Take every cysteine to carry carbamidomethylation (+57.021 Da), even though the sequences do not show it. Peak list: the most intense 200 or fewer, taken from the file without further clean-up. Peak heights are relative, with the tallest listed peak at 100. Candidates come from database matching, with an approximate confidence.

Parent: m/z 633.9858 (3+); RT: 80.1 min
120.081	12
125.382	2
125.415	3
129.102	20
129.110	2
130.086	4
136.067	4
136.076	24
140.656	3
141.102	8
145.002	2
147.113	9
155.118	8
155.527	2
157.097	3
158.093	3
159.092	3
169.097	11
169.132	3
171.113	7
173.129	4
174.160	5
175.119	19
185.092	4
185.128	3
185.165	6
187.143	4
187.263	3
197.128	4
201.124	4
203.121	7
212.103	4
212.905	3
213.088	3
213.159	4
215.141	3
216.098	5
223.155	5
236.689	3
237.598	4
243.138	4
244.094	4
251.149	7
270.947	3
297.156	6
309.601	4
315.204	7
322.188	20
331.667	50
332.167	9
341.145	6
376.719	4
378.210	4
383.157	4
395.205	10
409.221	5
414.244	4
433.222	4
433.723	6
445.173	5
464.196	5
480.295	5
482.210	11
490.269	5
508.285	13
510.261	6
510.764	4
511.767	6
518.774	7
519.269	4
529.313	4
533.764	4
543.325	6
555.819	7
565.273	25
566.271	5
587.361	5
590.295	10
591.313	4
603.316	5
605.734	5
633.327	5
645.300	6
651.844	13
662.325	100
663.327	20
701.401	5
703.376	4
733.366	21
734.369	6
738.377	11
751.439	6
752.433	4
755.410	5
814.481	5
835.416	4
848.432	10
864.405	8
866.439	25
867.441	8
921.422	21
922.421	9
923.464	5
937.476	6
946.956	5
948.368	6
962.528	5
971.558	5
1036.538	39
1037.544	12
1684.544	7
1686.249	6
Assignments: 175.119 = y1; 322.188 = y2; 565.273 = y5; 662.325 = y6; 331.667 = y6++; 733.366 = y7; 864.405 = y8; 921.422 = y9; 395.205 = b4; 508.285 = b5; 738.377 = b7; 866.439 = b8; 433.723 = b8++; 490.269 = b9++; 1036.538 = b10; 518.774 = b10++; 158.093 = y1-NH3; 433.222 = y3-H2O; 645.300 = y6-NH3; 169.097 = b2-H2O; 848.432 = b8-H2O; 510.261 = b10-NH3++; 480.295 = a5; 171.113 = internal LG; 187.143 = internal IT-CO; 197.128 = internal IT-H2O; 212.103 = internal PGG; 215.141 = internal IT; 223.155 = internal HI-CO; 244.094 = internal GGE; 251.149 = internal HI; 341.145 = internal PGGE; 409.221 = internal SAHI; 120.081 = Imm-F; 332.167 = y6++ 13C; 510.764 = b10-NH3++ 13C; 663.327 = y6 13C; 734.369 = y7 13C; 867.441 = b8 13C; 922.421 = y9 13C; 1037.544 = b10 13C
Proposed sequence: VSAHITEQLGMAPGGEFR
Confidence: 99%
Mods: none
Chemical formula: C82H130N24O26S
Calculated monoisotopic mass: 1898.9309 Da
Precursor mass error: +2.5 ppm
Intensity explained: 59%
Backbone bonds with an ion: 11 of 17
Species: Homo sapiens
Neutral mass: 1898.936 Da
Stretches of unproven order: V1-H4, T6-E7, G14-E16

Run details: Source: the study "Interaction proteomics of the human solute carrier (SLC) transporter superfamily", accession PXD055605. In terms of species, the sample is from Homo sapiens. Experimental condition: strain: HEK 293 Jump In T-REx; material: cells; genotype: overexpression of strep-HA-tagged SLC15A3; treatment: doxycycline induction; dose: 1 µg/mL doxycycline; time: 24 h induction; medium: high-glucose DMEM with 10% FBS; extract: StrepTactin affinity purification. The digest was prepared with trypsin. Tandem mass spectra were obtained on Q Exactive by means of HCD fragmentation.